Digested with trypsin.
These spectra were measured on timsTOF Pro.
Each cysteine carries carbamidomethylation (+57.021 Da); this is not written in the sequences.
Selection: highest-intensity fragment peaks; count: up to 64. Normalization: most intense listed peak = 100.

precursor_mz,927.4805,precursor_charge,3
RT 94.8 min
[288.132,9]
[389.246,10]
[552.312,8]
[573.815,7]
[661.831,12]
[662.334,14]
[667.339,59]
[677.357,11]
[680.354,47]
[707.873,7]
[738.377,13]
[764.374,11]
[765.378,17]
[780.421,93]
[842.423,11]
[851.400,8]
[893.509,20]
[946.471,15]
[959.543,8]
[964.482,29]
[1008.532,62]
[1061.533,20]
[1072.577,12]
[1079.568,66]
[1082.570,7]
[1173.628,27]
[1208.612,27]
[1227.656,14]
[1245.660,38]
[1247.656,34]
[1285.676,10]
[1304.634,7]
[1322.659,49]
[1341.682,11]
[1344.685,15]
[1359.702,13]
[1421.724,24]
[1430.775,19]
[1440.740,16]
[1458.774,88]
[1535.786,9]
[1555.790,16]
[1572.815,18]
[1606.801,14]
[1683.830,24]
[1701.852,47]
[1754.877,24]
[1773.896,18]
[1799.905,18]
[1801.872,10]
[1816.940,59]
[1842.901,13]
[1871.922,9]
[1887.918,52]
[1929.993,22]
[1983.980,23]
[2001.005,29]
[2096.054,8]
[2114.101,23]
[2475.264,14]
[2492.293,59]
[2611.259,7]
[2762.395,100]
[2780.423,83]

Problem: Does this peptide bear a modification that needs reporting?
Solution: No, none.

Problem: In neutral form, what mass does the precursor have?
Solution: Applying (m/z − 1.00728) × 3 yields 2779.420 Da.

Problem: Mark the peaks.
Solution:
- 288.13: b2
- 389.25: y3
- 552.31: y4
- 661.83: y11++
- 662.33: y11++ 13C
- 667.34: y5
- 677.36: int. PEHLSL
- 680.35: b12++
- 764.37: b6
- 780.42: y6
- 842.42: b15-H2O++
- 851.40: b7
- 893.51: y7
- 946.47: b8-H2O
- 964.48: b8
- 1008.53: y8
- 1061.53: b9
- 1079.57: y9
- 1208.61: y10
- 1227.66: b11-H2O
- 1245.66: b11
- 1304.63: y11-H2O
- 1322.66: y11
- 1341.68: b12-H2O
- 1359.70: b12
- 1421.72: y12
- 1430.78: a13
- 1458.77: b13
- 1555.79: b14-NH3
- 1572.82: b14
- 1606.80: y14
- 1683.83: b15-H2O
- 1701.85: b15
- 1754.88: b16-H2O
- 1799.91: y16-NH3
- 1816.94: y16
- 1887.92: b17
- 1983.98: b18-NH3
- 2001.01: b18
- 2096.05: b19-H2O
- 2114.10: b19
- 2780.42: prec

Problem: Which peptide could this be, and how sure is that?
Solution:
- TWPEHLSLPLANVNEADILDYTLR, probability 99%

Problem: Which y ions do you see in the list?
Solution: y3, y4, y5, y6, y7, y8, y9, y10, y11, y12, y14 and y16.

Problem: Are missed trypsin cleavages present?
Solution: No site was missed.

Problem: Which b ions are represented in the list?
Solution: b2, b6, b7, b8, b9, b11, b12, b13, b14, b15, b17, b18 and b19.

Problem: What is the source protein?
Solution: EGF-like domain-containing protein (A0A8C7SEL4, Oncorhynchus mykiss), residues 1022 to 1045 (not unique: other genes encoding it, 5).